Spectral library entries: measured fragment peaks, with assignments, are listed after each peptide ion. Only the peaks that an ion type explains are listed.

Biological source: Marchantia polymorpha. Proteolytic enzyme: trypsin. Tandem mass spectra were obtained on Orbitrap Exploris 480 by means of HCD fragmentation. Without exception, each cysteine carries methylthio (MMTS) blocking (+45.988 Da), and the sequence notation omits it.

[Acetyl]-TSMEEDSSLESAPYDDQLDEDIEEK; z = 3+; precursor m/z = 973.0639
> 129.1020/144 y1-H2O
> 130.0861/90 y1-NH3
> 136.0753/140 immonium Y
> 147.1124/179 y1
> 169.0968/55 internal-AP
> 173.1283/161 internal-SL-CO
> 191.0846/219 internal-SM-CO
> 201.1230/112 internal-SL
> 213.0866/651 b2-H2O
> 219.0795/213 internal-SM
> 231.0975/119 b2
> 233.1279/429 internal-PY-CO
> 241.0811/116 internal-EE-H2O
> 243.1339/139 internal-LE
> 244.0926/70 internal-DQ
> 245.0764/62 internal-ED
> 258.1443/200 y2-H2O
> 259.0924/195 internal-EE
> 261.0901/130 internal-ME
> 261.1227/187 internal-PY
> 276.1548/215 y2
> 312.1544/125 internal-SLE-H2O
> 330.1647/80 internal-SLE
> 334.1423/215 a3
> 344.1270/255 b3-H2O
> 348.1211/220 internal-SME
> 356.1084/96 internal-EED-H2O
> 357.1775/55 internal-DQL
> 358.1607/63 internal-LDE
> 362.1377/335 b3
> 374.1182/124 internal-EED
> 376.1493/231 internal-PYD
> 387.1864/302 y3-H2O
> 390.1324/57 internal-MEE
> 405.1970/265 y3
> 477.1648/70 internal-SMEE
> 491.1780/741 b4
> 505.1600/76 internal-MEED
> 518.2817/194 y4
> 602.2162/87 b5-H2O
> 619.2349/229 internal-PYDDQ
> 620.2246/238 b5
> 633.3096/189 y5
> 732.3240/117 internal-PYDDQL
> 735.2487/125 b6
> 744.3392/65 y6-H2O
> 762.3524/240 y6
> 795.8398/60 y13-H2O++
> 796.3443/64 y13-H2O++ 13C
> 804.2709/64 b7-H2O
> 804.8478/482 y13++
> 822.2830/126 b7
> 840.3633/62 y14++
> 877.3764/565 y7
> 891.3066/65 b8-H2O
> 990.4664/358 y8
> 1004.3903/62 b9-H2O
> 1101.4918/118 y9-NH3
> 1118.5199/174 y9
> 1233.5452/214 y10
> 1348.5730/327 y11
> 1511.6361/213 y12
> 1608.6877/999 y13
> 1679.7294/84 y14
> 1766.7498/112 y15
Confidence: 0.99

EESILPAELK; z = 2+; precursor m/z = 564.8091
> 129.1018/71 y1-H2O
> 130.0858/29 y1-NH3
> 141.1021/34 internal-PA-CO
> 147.1125/94 y1
> 169.0970/102 internal-PA
> 173.1282/223 internal-SI-CO
> 183.1488/24 internal-LP-CO
> 189.0866/19 internal-ES-CO
> 199.0710/16 internal-ES-H2O
> 201.0865/12 internal-AE
> 201.1230/79 internal-SI
> 211.1437/18 internal-LP
> 215.1393/10 internal-EL-CO
> 217.0812/20 internal-ES
> 231.0972/288 a2
> 241.0814/167 b2-H2O
> 242.1855/15 y2-H2O
> 243.1330/20 internal-EL
> 259.0920/128 b2
> 260.1964/133 y2
> 279.1679/33 y5++
> 282.1803/15 internal-LPA
> 298.1391/350 internal-PAE
> 314.1714/13 internal-AEL
> 314.2069/24 internal-SIL
> 328.1132/165 b3-H2O
> 335.7100/15 y6++
> 346.1236/56 b3
> 371.2282/69 y3-H2O
> 389.2385/74 y3
> 411.2231/265 internal-LPAE
> 441.1965/77 b4-H2O
> 459.2086/11 b4
> 460.2748/63 y4
> 539.3178/39 y5-H2O
> 557.3281/999 y5
> 652.4000/29 y6-H2O
> 670.4121/449 y6
> 783.4955/71 y7
> 870.5276/219 y8
Confidence: 0.99

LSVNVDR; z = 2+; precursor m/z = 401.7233
> 158.0922/37 y1-NH3
> 159.1125/132 internal-SV-CO
> 169.0971/20 internal-SV-H2O
> 173.1281/316 a2
> 175.1186/387 y1
> 183.1124/49 b2-H2O
> 186.1234/59 internal-VN-CO
> 187.1077/35 internal-SV
> 201.1230/205 b2
> 214.1182/102 internal-VN
> 273.1188/80 y2-NH3
> 282.1809/26 b3-H2O
> 290.1447/76 y2
> 301.1498/43 internal-SVN
> 301.6657/16 y5++
> 313.1862/11 internal-VNV
> 329.1450/17 internal-NVD
> 372.1875/35 y3-NH3
> 389.2137/135 y3
> 486.2294/123 y4-NH3
> 496.2774/19 b5-NH3
> 503.2560/549 y4
> 584.3141/11 y5-H2O
> 585.2970/36 y5-NH3
> 602.3240/640 y5
> 611.3021/29 b6-NH3
> 671.3449/68 y6-H2O
> 672.3305/41 y6-NH3
> 689.3559/999 y6
Confidence: 0.99

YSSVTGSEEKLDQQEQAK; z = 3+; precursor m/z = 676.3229
> 129.1020/172 y1-H2O
> 130.0860/45 y1-NH3
> 136.0754/999 immonium Y
> 147.1124/88 y1
> 159.0761/33 internal-TG
> 159.1125/141 internal-SV-CO
> 175.0712/22 internal-SS
> 187.1069/62 internal-SV
> 200.1389/18 y2-H2O
> 201.1232/35 y2-NH3
> 217.0810/19 internal-SE
> 218.1494/104 y2
> 223.1071/299 a2
> 228.0977/18 internal-TGS-H2O
> 233.0916/143 b2-H2O
> 246.1079/28 internal-TGS
> 251.1020/153 b2
> 288.1550/23 internal-SVT
> 320.1235/172 b3-H2O
> 328.1970/22 y3-H2O
> 329.1816/24 y3-NH3
> 338.1348/29 b3
> 346.2080/64 y3
> 357.1761/21 internal-LDQ
> 375.1517/19 internal-TGSE
> 419.1908/25 b4-H2O
> 457.2389/21 y4-H2O
> 475.2496/53 y4
> 544.2890/38 y9++
> 603.3062/39 y5
> 714.3420/41 y6-NH3
> 716.8462/61 y12++
> 731.3661/99 y6
> 736.3541/18 y13-H2O++
> 736.8520/26 y13-NH3++
> 745.3591/162 y13++
> 786.8760/39 y14-H2O++
> 787.3763/63 y14-NH3++
> 795.8817/333 y14++
> 829.3643/17 y7-NH3
> 845.4175/52 y15++
> 845.9188/66 y15++ 13C
> 846.3948/173 y7
> 879.9236/17 y16-H2O++
> 880.4290/30 y16-H2O++ 13C
> 888.9313/150 y16++
> 923.4443/30 y17-H2O++
> 932.4482/106 y17++
> 959.4775/197 y8
> 1087.5715/81 y9
> 1216.6147/59 y10
> 1345.6532/33 y11
> 1432.6892/27 y12
> 1489.7079/33 y13
> 1590.7676/27 y14
Confidence: 0.99